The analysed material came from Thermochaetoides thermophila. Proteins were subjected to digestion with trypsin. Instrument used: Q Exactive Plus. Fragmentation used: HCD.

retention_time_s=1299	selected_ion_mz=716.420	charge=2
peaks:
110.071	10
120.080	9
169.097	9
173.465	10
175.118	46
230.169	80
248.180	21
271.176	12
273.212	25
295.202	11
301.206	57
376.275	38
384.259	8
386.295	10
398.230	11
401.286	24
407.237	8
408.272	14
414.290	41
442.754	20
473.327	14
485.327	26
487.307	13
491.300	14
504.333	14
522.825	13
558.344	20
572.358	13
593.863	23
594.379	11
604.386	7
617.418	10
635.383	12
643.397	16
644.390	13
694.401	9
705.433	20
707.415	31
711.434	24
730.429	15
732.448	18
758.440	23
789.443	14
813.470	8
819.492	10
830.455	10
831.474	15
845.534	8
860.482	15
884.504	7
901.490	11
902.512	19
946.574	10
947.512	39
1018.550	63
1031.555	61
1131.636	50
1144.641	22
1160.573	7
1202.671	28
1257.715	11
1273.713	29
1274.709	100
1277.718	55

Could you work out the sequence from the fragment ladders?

The precursor's neutral mass is 1430.825 Da, given m/z 716.420 and charge 2+.

y ions read from the C-terminal end; the starting point is water plus a proton (19.018):
y1 175.118: +156.100 = R
y3 401.286: +226.168 = a mass that would fit L/I + L/I
y ion 789.443: +388.157 = a gap (residues unknown)
y ion 860.482: +71.039 = A
y ion 947.512: +87.030 = S
y ion 1018.550: +71.038 = A
y ion 1131.636: +113.086 = L/I
MH+ exceeds the last y ion by 300.20, corresponding to A with the terminal +229.16

Series: b; read from: N-terminus; start: a proton (1.007):
b1 301.206: +300.199 = A with the terminal +229.16
b2 414.290: +113.084 = L/I
b3 485.327: +71.037 = A
b4 572.358: +87.031 = S
b5 643.397: +71.039 = A
b6 730.429: +87.032 = S
b7 831.474: +101.045 = T
b8 902.512: +71.038 = A
b9 1031.555: +129.043 = E
b10 1144.641: +113.086 = L/I
b11 1257.715: +113.074 = L/I
Delta (MH+ - H2O - last b): 156.11 = R

Assigned peptide [TMT6plex]-AIASASTAELLR, theoretical mass 1430.830 Da. Caveat: nothing in these steps tells L from I.

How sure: very high
What each peak is: 175.118 = y1 | 230.169 = whole tag | 271.176 = y2-NH3 | 273.212 = a1 | 301.206 = b1 | 384.259 = y3-NH3 | 386.295 = a2 | 401.286 = y3 | 414.290 = b2 | 485.327 = b3 | 572.358 = b4 | 643.397 = b5 | 707.415 = p-H2O++ | 730.429 = b6 | 789.443 = y7 | 813.470 = b7-H2O | 831.474 = b7 | 860.482 = y8 | 884.504 = b8-H2O | 902.512 = b8 | 947.512 = y9 | 1018.550 = y10 | 1031.555 = b9 | 1131.636 = y11 | 1144.641 = b10 | 1257.715 = b11